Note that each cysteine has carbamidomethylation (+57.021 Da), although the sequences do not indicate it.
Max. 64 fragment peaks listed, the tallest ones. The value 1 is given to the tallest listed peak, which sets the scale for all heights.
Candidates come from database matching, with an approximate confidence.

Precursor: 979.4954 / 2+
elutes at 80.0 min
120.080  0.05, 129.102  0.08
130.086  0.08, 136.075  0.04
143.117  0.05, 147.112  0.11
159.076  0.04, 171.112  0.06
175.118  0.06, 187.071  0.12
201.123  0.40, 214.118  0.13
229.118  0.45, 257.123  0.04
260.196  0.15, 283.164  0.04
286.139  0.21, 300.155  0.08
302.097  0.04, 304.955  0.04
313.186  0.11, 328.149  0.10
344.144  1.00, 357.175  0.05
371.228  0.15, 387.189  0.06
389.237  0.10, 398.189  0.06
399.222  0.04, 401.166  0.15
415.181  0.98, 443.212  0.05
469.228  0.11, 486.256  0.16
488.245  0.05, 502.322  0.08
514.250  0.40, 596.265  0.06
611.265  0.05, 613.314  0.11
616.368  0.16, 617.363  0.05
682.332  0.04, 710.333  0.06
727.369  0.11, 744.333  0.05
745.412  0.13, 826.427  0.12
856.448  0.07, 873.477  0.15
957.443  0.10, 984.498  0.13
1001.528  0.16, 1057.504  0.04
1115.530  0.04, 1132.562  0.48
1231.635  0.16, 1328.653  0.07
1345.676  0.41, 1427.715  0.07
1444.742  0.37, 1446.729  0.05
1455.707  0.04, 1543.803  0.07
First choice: DLDAVVNVMQQENLELK
How sure: very strong, 99%
Close rivals: none found
Calculated mass: 1956.9826 Da
Mass error: -3.3 ppm
Cleavages seen: 14 of 16
Organism: Mus musculus
Order not fixed by the main ion series: D1-L2
Identified fragments:
120.080  0.05 (?), 129.102  0.08 (y1-H2O+)
130.086  0.08 (y1-NH3+), 136.075  0.04 (?)
143.117  0.05 (int. AV-CO), 147.112  0.11 (y1+)
159.076  0.04 (int. DA-CO), 171.112  0.06 (int. AV)
175.118  0.06 (?), 187.071  0.12 (int. DA)
201.123  0.40 (a2+), 214.118  0.13 (int. VN)
229.118  0.45 (b2+), 257.123  0.04 (int. QQ)
260.196  0.15 (y2+), 283.164  0.04 (?)
286.139  0.21 (int. DAV), 300.155  0.08 (int. LDA)
302.097  0.04 (?), 304.955  0.04 (?)
313.186  0.11 (int. VVN), 328.149  0.10 (?)
344.144  1.00 (b3+), 357.175  0.05 (int. ENL)
371.228  0.15 (y3-H2O+), 387.189  0.06 (a4+)
389.237  0.10 (y3+), 398.189  0.06 (?)
399.222  0.04 (int. LDAV), 401.166  0.15 (?)
415.181  0.98 (b4+), 443.212  0.05 (?)
469.228  0.11 (?), 486.256  0.16 (a5+)
488.245  0.05 (?), 502.322  0.08 (y4+)
514.250  0.40 (b5+), 596.265  0.06 (?)
611.265  0.05 (?), 613.314  0.11 (b6+)
616.368  0.16 (y5+), 617.363  0.05 (?)
682.332  0.04 (?), 710.333  0.06 (b7-NH3+)
727.369  0.11 (?), 744.333  0.05 (?)
745.412  0.13 (y6+), 826.427  0.12 (b8+)
856.448  0.07 (y7-NH3+), 873.477  0.15 (?)
957.443  0.10 (?), 984.498  0.13 (y8-NH3+)
1001.528  0.16 (y8+), 1057.504  0.04 (?)
1115.530  0.04 (y9-NH3+), 1132.562  0.48 (y9+)
1231.635  0.16 (y10+), 1328.653  0.07 (y11-NH3+)
1345.676  0.41 (y11+), 1427.715  0.07 (y12-NH3+)
1444.742  0.37 (y12+), 1446.729  0.05 (?)
1455.707  0.04 (?), 1543.803  0.07 (y13+)

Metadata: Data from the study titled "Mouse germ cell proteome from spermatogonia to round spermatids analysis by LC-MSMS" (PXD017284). The sample analysed here came from Mus musculus. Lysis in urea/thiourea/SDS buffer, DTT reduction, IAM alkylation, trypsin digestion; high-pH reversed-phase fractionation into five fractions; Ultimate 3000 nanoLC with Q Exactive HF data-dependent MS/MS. Experimental condition: material: male germ cells; time: round spermatids; fraction: fraction 1. Protein cleavage by trypsin. These are HCD spectra acquired on Q Exactive HF.